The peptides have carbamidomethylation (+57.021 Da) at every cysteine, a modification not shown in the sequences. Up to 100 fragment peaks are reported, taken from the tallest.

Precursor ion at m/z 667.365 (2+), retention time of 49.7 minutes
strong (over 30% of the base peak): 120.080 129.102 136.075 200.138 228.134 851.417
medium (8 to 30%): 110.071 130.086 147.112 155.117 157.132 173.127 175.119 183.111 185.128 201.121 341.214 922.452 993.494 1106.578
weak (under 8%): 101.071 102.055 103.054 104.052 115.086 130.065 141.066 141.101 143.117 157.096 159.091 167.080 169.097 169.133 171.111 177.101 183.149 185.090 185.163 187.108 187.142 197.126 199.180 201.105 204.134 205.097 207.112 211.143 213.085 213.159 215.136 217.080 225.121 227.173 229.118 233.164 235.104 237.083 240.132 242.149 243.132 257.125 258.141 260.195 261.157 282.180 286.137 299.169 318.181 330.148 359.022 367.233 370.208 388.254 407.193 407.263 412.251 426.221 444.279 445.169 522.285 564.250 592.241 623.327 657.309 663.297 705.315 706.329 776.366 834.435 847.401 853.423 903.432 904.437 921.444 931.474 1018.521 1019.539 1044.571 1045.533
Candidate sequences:
#1 NIIAAPMTDFIK 99%
PTMs: none
Elemental formula: C61H100N14O17S
Theoretical neutral mass: 1332.7112 Da
Share of listed intensity explained: 60%
Cleavages seen: 9 of 11
Precursor neutral mass: 1332.715 Da
Order not shown by the fragments: N1-I2, P6-M7
Annotation:
ion	m/z
imm M	104.052
imm F	120.080
y1-H2O	129.102
y1-NH3	130.086
internal AP-CO	141.101
y1	147.112
internal IA-CO	157.132
internal AP	169.097
internal IA	185.128
internal II-CO	199.180
a2	200.138
internal TD	217.080
internal II	227.173
b2	228.134
internal FI-CO	233.164
internal AAP	240.132
y2	260.195
internal FI	261.157
b3	341.214
y3	407.263
b4	412.251
y7²⁺	426.221
internal PMTD	445.169
y4	522.285
internal PMTDF	592.241
y5	623.327
internal PMTDFI	705.315
y7	851.417
y8-H2O	904.437
y8	922.452
y9	993.494
y10	1106.578

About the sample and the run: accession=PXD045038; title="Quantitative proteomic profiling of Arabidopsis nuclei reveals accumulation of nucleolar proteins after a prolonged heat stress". Biological source: Arabidopsis thaliana. The study asks how heat stress changes the nuclear proteome of Arabidopsis seedlings. Nuclei were isolated from 15-day-old Col-0 seedlings at 22 °C, after 37 °C for 4 h or 24 h, and after 24 h recovery at 22 °C, with three biological replicates each, and analysed by label-free quantification. The sample: strain: Col-0; material: seedling nuclei; time: 15-day-old seedlings; medium: MS medium with 1% sucrose; extract: nuclear protein extract. Cleaved with trypsin. Data were collected on Q Exactive Plus.